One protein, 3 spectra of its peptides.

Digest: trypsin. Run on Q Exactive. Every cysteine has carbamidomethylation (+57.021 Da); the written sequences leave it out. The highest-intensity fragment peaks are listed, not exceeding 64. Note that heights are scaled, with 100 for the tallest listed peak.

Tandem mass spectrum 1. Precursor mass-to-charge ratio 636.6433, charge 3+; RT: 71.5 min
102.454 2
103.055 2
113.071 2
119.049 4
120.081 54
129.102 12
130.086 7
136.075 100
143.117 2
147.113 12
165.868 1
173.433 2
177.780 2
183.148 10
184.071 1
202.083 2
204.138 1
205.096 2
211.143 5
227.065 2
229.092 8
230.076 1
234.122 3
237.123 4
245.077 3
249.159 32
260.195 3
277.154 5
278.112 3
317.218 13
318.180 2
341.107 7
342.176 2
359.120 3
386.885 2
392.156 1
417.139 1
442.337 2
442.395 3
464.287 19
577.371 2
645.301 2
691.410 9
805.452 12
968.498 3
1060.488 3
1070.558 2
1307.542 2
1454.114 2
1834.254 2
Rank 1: YIEDNFGTYNNIFGLK (very strong, 99%)
Peak identities: {"120.081": "F immonium", "129.102": "y1-H2O", "130.086": "y1-NH3", "136.075": "Y immonium", "147.113": "y1", "202.083": "internal DN-CO", "205.096": "internal FG", "227.065": "internal ED-H2O", "229.092": "internal NN", "230.076": "internal DN", "245.077": "internal ED", "249.159": "a2", "260.195": "y2", "277.154": "b2", "278.112": "internal YN", "317.218": "y3", "318.180": "internal IFG", "341.107": "internal EDN-H2O", "342.176": "internal NNI", "359.120": "internal EDN", "392.156": "internal YNN", "464.287": "y4", "577.371": "y5", "691.410": "y6", "805.452": "y7"}

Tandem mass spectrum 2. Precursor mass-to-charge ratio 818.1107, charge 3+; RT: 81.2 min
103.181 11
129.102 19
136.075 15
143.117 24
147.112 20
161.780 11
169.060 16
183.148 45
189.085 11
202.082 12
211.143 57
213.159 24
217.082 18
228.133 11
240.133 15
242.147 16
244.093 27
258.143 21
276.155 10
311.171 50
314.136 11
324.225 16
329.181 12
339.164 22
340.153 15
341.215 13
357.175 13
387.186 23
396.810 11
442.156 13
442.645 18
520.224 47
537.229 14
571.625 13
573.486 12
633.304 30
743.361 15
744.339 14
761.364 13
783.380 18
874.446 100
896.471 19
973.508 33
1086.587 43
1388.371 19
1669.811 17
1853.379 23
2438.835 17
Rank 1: EGGISEPILLGSNVLVLQLDEEK (very strong, 99%)
Peak identities: {"129.102": "y1-H2O", "147.112": "y1", "169.060": "b2-H2O", "183.148": "internal PI-CO", "189.085": "internal SE-CO", "202.082": "internal SN", "211.143": "internal PI", "213.159": "internal VL", "217.082": "internal SE", "228.133": "internal GGI", "242.147": "internal LQ", "244.093": "b3", "258.143": "y2-H2O", "276.155": "y2", "324.225": "internal PIL", "329.181": "a4", "339.164": "b4-H2O", "341.215": "internal VLQ", "357.175": "b4", "387.186": "y3-H2O", "520.224": "y4", "633.304": "y5", "743.361": "y6-H2O", "744.339": "y6-NH3", "761.364": "y6", "783.380": "b8", "874.446": "y7", "896.471": "b9", "973.508": "y8", "1086.587": "y9"}

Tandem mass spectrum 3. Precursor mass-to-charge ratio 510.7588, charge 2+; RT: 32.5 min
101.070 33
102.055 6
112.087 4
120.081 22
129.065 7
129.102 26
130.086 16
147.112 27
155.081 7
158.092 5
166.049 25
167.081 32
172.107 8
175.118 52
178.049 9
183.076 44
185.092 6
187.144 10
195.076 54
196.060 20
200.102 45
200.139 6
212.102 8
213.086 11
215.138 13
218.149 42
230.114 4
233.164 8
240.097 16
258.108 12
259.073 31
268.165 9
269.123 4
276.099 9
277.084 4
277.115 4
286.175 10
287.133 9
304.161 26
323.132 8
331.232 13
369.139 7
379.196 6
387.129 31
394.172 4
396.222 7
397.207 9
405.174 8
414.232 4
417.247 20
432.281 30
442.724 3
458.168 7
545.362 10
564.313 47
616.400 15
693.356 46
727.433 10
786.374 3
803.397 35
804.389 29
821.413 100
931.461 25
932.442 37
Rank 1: AQQEFIER (very strong, 99%)
Peak identities: {"101.070": "Q immonium", "102.055": "E immonium", "112.087": "R-NH3 immonium", "120.081": "F immonium", "158.092": "y1-NH3", "172.107": "a2", "175.118": "y1", "183.076": "b2-NH3", "200.102": "b2", "230.114": "internal QE-CO", "240.097": "internal QE-H2O", "258.108": "internal QE", "287.133": "y2-NH3", "304.161": "y2", "405.174": "internal QEF", "417.247": "y3", "564.313": "y4", "693.356": "y5", "803.397": "y6-H2O", "804.389": "y6-NH3", "821.413": "y6", "931.461": "y7-H2O", "932.442": "y7-NH3"}
Probably co-isolated: EM[Oxidation]QAITIAK [z=2] - y1 147.112, y2 218.149, b2 277.084, y3 331.232, y4 432.281, y5 545.362, y6 616.400

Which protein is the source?
PpiC domain-containing protein (HMPREF9195_01846, A0AA87TEE2, Treponema medium).

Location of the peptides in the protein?
AQQEFIER (83-90), YIEDNFGTYNNIFGLK (166-181), EGGISEPILLGSNVLVLQLDEEK (425-447).

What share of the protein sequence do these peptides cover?
9% of the protein: 47 of 508 residues.